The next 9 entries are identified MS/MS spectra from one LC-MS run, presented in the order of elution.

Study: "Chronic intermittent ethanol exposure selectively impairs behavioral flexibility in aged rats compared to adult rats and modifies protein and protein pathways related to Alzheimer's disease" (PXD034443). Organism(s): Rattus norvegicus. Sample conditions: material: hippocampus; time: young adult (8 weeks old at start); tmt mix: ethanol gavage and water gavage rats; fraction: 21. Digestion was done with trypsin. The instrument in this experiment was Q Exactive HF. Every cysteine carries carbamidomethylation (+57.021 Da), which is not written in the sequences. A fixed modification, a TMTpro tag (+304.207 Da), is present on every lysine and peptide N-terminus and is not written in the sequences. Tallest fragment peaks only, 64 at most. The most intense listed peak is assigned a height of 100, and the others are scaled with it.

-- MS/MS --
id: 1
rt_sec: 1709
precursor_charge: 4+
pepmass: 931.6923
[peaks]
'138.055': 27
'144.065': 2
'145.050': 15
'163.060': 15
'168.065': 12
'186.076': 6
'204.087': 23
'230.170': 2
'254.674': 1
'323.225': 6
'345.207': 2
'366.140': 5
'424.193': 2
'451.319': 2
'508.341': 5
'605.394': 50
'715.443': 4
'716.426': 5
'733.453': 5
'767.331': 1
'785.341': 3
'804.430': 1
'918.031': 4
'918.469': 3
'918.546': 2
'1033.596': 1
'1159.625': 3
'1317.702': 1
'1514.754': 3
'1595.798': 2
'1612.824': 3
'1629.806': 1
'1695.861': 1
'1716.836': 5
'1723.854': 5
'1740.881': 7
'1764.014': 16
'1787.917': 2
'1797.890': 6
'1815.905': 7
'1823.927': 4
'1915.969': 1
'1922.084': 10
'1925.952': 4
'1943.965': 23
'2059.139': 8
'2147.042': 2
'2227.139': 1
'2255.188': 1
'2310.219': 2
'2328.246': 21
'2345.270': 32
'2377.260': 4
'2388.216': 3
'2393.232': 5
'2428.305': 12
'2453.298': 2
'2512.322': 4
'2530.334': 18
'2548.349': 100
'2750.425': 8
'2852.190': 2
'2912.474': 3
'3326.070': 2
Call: TAN[Glycan:HexNAc2Hex6]HSAPSLENSVQPGK (highly likely, 90%)
Chemical formula: C140[13C]14H253N27[15N]4O73
Cleavages seen: 5 of 16
Protein match: Glutathione hydrolase 7 (Ggt7, Q99MZ4)
Position in protein: 521-537
Organism: Rattus norvegicus
Fragment annotation:
- ox HexNAc fragment, 138.06
- ox HexNAc fragment, 144.07
- ox HexNAc-2H2O, 168.07
- ox HexNAc-H2O, 186.08
- ox HexNAc, 204.09
- y2++, 254.67
- ox HexHexNAc, 366.14
- y1+, 451.32
- y2+, 508.34
- y3+, 605.39
- y4-H2O+, 715.44
- y4-NH3+, 716.43
- y4+, 733.45
- y7+, 1033.60
- b13-NH3+, 1595.80
- b13+, 1612.82
- b14-NH3+, 1723.85
- b14+, 1740.88
- Y0+, 2345.27
- Y1+, 2548.35

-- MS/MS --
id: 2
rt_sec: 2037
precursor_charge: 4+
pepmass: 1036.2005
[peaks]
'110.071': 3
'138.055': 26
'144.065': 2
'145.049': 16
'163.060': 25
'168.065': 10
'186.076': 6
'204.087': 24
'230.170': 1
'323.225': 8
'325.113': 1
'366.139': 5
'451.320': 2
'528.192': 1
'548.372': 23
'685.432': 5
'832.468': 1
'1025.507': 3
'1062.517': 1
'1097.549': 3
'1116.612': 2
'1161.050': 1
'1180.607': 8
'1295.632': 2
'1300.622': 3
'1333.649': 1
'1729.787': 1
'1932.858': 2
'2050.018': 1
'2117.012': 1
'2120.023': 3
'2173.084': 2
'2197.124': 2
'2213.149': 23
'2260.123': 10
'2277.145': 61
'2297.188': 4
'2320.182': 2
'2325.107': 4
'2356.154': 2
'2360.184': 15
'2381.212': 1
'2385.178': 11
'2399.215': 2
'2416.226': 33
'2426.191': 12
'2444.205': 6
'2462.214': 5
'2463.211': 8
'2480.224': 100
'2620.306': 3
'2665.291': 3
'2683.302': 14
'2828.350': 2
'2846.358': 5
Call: N[Glycan:HexNAc2Hex9]LSFSEDGYQM[Oxidation]HPK (highly likely, 90%)
Chemical formula: C158[13C]14H271N23[15N]4O86S
Cleavages seen: 6 of 13
Protein match: Glutamate receptor ionotropic, NMDA 2B (Grin2b, Q00960)
Position in protein: 348-361
Organism: Rattus norvegicus
Fragment annotation:
- imm(H), 110.07
- ox HexNAc fragment, 138.06
- ox HexNAc fragment, 144.07
- ox HexNAc-2H2O, 168.07
- ox HexNAc-H2O, 186.08
- ox HexNAc, 204.09
- ox HexHexNAc, 366.14
- y1+, 451.32
- ox Hex2HexNAc, 528.19
- y2+, 548.37
- y3+, 685.43
- y4+, 832.47
- b7+, 1097.55
- y7-CH4SO+, 1116.61
- y7+, 1180.61
- y8+, 1295.63
- b12+, 1729.79
- Y0+, 2277.15
- Y1+, 2480.22
- Y2+, 2683.30

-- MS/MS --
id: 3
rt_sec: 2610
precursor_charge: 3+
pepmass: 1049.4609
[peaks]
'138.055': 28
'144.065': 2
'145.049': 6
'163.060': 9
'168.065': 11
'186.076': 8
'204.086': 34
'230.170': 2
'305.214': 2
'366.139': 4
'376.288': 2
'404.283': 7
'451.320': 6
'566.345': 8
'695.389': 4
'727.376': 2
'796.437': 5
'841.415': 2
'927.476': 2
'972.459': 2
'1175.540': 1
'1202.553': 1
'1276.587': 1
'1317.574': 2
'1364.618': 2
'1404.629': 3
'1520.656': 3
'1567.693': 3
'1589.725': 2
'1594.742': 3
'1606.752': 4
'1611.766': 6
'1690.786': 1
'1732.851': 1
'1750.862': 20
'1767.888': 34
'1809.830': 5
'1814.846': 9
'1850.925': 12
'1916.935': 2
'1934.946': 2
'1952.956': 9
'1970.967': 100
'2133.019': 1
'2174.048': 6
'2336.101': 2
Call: VYCN[Glycan:HexNAc2Hex6]MTEDK (highly likely, 90%)
Chemical formula: C115[13C]14H210N16[15N]4O64S2
Cleavages seen: 7 of 8
Protein match: Contactin associated protein 2 (Cntnap2, A0A8I6GH02)
Position in protein: 627-635
Organism: Rattus norvegicus
Fragment annotation:
- ox HexNAc fragment, 138.06
- ox HexNAc fragment, 144.07
- ox HexNAc-2H2O, 168.07
- ox HexNAc-H2O, 186.08
- ox HexNAc, 204.09
- intact tag, 305.21
- ox HexHexNAc, 366.14
- a1+, 376.29
- b1+, 404.28
- y1+, 451.32
- y2+, 566.35
- y3+, 695.39
- b3+, 727.38
- y4+, 796.44
- b4+, 841.42
- y5+, 927.48
- b5+, 972.46
- b7+, 1202.55
- b8+, 1317.57
- y8+, 1364.62
- Y0+, 1767.89
- Y1+, 1970.97
- Y2+, 2174.05
- Y3+, 2336.10

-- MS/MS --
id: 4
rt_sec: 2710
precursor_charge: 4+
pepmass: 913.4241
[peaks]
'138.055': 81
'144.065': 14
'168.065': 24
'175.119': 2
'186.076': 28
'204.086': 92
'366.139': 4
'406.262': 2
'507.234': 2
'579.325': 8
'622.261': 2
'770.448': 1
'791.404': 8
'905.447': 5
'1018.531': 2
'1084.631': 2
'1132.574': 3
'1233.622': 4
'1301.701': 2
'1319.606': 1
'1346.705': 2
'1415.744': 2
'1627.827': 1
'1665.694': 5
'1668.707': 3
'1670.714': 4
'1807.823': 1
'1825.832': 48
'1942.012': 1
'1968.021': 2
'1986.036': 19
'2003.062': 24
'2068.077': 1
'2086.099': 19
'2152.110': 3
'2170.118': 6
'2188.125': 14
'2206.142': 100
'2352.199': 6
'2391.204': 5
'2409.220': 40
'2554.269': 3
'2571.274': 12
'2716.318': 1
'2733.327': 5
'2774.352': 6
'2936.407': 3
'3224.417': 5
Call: THN[Glycan:HexNAc5Hex3Fuc1]LTNLNPDLQYR (highly likely, 90%)
Chemical formula: C145[13C]7H245N29[15N]2O71
Cleavages seen: 9 of 13
Fragment annotation:
- ox HexNAc fragment, 138.06
- ox HexNAc fragment, 144.07
- ox HexNAc-2H2O, 168.07
- y1+, 175.12
- ox HexNAc-H2O, 186.08
- ox HexNAc, 204.09
- ox HexHexNAc, 366.14
- b1+, 406.26
- y4+, 579.33
- b4+, 770.45
- y6+, 791.40
- y7+, 905.45
- y8+, 1018.53
- y9+, 1132.57
- y10+, 1233.62
- y11+, 1346.71
- precursor++, 1825.83
- Y0+, 2003.06
- Y1+, 2206.14
- Y1+Fuc+, 2352.20
- Y2+, 2409.22
- Y3+, 2571.27
- Y4+, 2733.33

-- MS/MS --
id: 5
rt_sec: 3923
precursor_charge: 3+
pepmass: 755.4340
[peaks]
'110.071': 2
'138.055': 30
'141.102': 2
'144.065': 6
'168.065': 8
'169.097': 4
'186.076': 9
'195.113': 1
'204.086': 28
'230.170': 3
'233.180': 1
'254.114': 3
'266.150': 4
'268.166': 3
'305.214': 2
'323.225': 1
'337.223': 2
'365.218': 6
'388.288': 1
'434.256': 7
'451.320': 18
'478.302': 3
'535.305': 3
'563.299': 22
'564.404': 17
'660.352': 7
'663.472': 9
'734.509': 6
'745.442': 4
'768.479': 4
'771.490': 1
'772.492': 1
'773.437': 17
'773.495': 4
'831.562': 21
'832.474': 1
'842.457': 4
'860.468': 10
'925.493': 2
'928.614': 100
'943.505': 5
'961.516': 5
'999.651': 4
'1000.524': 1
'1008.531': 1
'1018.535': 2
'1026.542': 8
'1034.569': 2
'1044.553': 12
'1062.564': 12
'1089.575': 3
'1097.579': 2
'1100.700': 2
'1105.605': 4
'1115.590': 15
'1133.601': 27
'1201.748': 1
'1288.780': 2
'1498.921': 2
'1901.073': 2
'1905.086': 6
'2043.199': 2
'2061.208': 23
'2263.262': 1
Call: EEPLSTTAPPAVIK, carrying O-linked sugar of composition HexNAc1 (+203.079 Da) at an undetermined site (highly likely, 90%)
Fragment annotation:
- ox HexNAc fragment, 138.06
- int. AP-CO, 141.10
- ox HexNAc fragment, 144.07
- ox HexNAc-2H2O, 168.07
- int. AP, 169.10
- ox HexNAc-H2O, 186.08
- int. PP, 195.11
- ox HexNAc, 204.09
- int. APP, 266.15
- int. PAV, 268.17
- intact tag, 305.21
- int. PPAV, 365.22
- b1+, 434.26
- y1+, 451.32
- int. PPAVI, 478.30
- a2+, 535.31
- b2+, 563.30
- y2+, 564.40
- b3+, 660.35
- y3+, 663.47
- y4+, 734.51
- a4+, 745.44
- b4+, 773.44
- y5+, 831.56
- a5+, 832.47
- b5-H2O+, 842.46
- b5+, 860.47
- y6+, 928.61
- b6-H2O+, 943.51
- b6+, 961.52
- y7+, 999.65
- a7+, 1034.57
- b7-H2O+, 1044.55
- b7+, 1062.56
- y8+, 1100.70
- a8+, 1105.61
- b8-H2O+, 1115.59
- b8+, 1133.60
- y9+, 1201.75
- y10+, 1288.78
- y12+, 1498.92
- Y0+, 2061.21

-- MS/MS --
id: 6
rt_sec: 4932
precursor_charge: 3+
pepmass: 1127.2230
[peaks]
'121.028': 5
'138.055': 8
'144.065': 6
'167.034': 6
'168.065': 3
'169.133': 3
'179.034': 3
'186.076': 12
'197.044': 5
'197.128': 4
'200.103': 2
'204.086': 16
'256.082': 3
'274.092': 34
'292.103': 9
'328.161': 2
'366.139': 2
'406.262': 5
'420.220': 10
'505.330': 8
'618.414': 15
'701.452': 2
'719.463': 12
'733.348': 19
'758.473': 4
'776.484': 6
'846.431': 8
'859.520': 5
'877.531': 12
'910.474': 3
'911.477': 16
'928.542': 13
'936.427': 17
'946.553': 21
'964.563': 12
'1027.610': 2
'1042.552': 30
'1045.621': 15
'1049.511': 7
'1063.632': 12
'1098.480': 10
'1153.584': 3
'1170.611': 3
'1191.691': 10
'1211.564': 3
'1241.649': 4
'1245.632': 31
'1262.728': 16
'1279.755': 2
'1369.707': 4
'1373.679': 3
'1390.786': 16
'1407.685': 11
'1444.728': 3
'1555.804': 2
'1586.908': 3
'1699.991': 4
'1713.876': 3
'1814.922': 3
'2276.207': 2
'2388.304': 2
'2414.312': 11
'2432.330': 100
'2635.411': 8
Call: TVLTGTSVQAQPVLPTDSASR with O-linked sugar of composition HexNAc1Hex1NeuAc2 (+947.323 Da); the site is not settled (highly likely, 90%)
Fragment annotation:
- ox HexNAc fragment, 138.06
- ox HexNAc fragment, 144.07
- ox HexNAc-2H2O, 168.07
- int. PV-CO, 169.13
- ox HexNAc-H2O, 186.08
- int. PV, 197.13
- int. QA, 200.10
- ox HexNAc, 204.09
- ox NeuAc-H2O, 274.09
- ox NeuAc, 292.10
- int. QAQ, 328.16
- ox HexHexNAc, 366.14
- b1+, 406.26
- y4+, 420.22
- b2+, 505.33
- b3+, 618.41
- b4-H2O+, 701.45
- b4+, 719.46
- y7+, 733.35
- b5-H2O+, 758.47
- b5+, 776.48
- y8+, 846.43
- b6-H2O+, 859.52
- b6+, 877.53
- b7-H2O+, 946.55
- b7+, 964.56
- y10+, 1042.55
- b8-H2O+, 1045.62
- b8+, 1063.63
- y11-NH3+, 1153.58
- y11+, 1170.61
- b9+, 1191.69
- y12+, 1241.65
- b10+, 1262.73
- y13+, 1369.71
- b11+, 1390.79
- y15+, 1555.80
- b13+, 1586.91
- b14+, 1699.99
- y17+, 1713.88
- y18+, 1814.92
- Y0+, 2432.33
- Y1+, 2635.41

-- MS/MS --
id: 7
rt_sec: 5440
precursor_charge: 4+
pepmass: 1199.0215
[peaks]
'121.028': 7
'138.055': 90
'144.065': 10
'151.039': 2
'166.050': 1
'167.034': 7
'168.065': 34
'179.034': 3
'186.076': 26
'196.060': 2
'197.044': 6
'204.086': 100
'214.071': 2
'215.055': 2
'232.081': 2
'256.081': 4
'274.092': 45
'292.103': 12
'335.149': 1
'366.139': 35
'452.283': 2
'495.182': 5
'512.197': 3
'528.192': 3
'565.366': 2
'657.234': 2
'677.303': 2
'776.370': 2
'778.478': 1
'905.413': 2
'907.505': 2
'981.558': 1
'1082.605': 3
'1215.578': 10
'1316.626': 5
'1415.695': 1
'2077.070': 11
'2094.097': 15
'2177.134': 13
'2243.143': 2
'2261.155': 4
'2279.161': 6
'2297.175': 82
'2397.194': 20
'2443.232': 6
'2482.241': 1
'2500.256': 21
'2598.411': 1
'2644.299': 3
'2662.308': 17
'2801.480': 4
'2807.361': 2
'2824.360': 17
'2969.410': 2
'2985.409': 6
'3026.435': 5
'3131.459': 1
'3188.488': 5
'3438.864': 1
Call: FLNVTPNVEVNVECR with an N-glycan of about 2699 Da, composition not settled (highly likely, 90%)
Fragment annotation:
- ox HexNAc fragment, 138.06
- ox HexNAc fragment, 144.07
- ox HexNAc-2H2O, 168.07
- ox HexNAc-H2O, 186.08
- ox HexNAc, 204.09
- ox NeuAc-H2O, 274.09
- ox NeuAc, 292.10
- y2+, 335.15
- ox HexHexNAc, 366.14
- b1+, 452.28
- ox Hex2HexNAc, 528.19
- b2+, 565.37
- ox HexHexNAcNeuAc, 657.23
- y5+, 677.30
- y6+, 776.37
- b4+, 778.48
- y7+, 905.41
- y10+, 1215.58
- y11+, 1316.63
- y12+, 1415.70
- Y0+, 2094.10
- Y1+, 2297.18
- Y2+, 2500.26
- Y3+, 2662.31
- Y4+, 2824.36

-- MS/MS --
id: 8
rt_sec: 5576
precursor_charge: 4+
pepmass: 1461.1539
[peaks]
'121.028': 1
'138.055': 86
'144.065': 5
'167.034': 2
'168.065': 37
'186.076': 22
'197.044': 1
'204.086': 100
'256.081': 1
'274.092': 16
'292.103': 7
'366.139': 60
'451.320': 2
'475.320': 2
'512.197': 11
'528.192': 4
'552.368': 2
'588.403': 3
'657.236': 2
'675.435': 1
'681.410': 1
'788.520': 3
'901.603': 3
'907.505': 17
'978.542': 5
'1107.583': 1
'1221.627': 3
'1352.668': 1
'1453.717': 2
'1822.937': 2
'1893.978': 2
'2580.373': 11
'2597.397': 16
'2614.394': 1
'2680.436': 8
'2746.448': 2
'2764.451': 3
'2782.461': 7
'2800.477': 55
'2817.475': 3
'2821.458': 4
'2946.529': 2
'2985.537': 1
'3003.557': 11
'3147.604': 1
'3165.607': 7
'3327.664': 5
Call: AVISLLNETMNEAPEETK with an N-glycan of about 3244 Da, composition not settled (highly likely, 90%)
Fragment annotation:
- ox HexNAc fragment, 138.06
- ox HexNAc fragment, 144.07
- ox HexNAc-2H2O, 168.07
- ox HexNAc-H2O, 186.08
- ox HexNAc, 204.09
- ox NeuAc-H2O, 274.09
- ox NeuAc, 292.10
- ox HexHexNAc, 366.14
- y1+, 451.32
- b2+, 475.32
- ox HexHexNAcFuc, 512.20
- ox Hex2HexNAc, 528.19
- y2+, 552.37
- b3+, 588.40
- ox HexHexNAcNeuAc, 657.24
- b4+, 675.44
- y3+, 681.41
- b5+, 788.52
- b6+, 901.60
- y5+, 907.51
- y6+, 978.54
- y7+, 1107.58
- y8+, 1221.63
- y9+, 1352.67
- y10+, 1453.72
- Y0+, 2597.40
- Y1+, 2800.48
- Y1+Fuc+, 2946.53
- Y2+, 3003.56
- Y3+, 3165.61
- Y4+, 3327.66

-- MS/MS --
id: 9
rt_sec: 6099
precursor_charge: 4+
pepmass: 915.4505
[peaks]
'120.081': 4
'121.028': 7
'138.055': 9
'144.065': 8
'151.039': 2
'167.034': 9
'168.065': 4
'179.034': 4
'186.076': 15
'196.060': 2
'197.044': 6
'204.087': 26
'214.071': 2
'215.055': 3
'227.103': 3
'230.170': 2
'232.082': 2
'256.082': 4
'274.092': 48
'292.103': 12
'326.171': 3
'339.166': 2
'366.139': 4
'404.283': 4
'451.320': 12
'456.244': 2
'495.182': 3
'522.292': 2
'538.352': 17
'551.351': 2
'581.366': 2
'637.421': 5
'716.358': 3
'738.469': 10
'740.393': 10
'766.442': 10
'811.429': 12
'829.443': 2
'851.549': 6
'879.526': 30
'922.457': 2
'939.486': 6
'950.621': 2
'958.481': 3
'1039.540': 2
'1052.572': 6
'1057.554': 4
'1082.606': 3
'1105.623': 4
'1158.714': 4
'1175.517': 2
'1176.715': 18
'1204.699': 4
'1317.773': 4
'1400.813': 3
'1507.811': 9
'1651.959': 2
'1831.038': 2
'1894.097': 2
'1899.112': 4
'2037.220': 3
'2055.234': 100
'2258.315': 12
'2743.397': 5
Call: VFSQIPEVITVSK + O-linked sugar of composition HexNAc2Hex2NeuAc3 (+1603.551 Da) (site open) (highly likely, 90%)
Fragment annotation:
- imm(F), 120.08
- ox HexNAc fragment, 138.06
- ox HexNAc fragment, 144.07
- ox HexNAc-2H2O, 168.07
- ox HexNAc-H2O, 186.08
- ox HexNAc, 204.09
- int. PE, 227.10
- ox NeuAc-H2O, 274.09
- ox NeuAc, 292.10
- int. PEV, 326.17
- ox HexHexNAc, 366.14
- b1+, 404.28
- y1+, 451.32
- y2+, 538.35
- b2+, 551.35
- y3+, 637.42
- y4+, 738.47
- b4+, 766.44
- y5+, 851.55
- b5+, 879.53
- y6+, 950.62
- b7+, 1105.62
- y8-H2O+, 1158.71
- y8+, 1176.72
- b8+, 1204.70
- b9+, 1317.77
- b10-H2O+, 1400.81
- y12+, 1651.96
- Y0+, 2055.23
- Y1+, 2258.32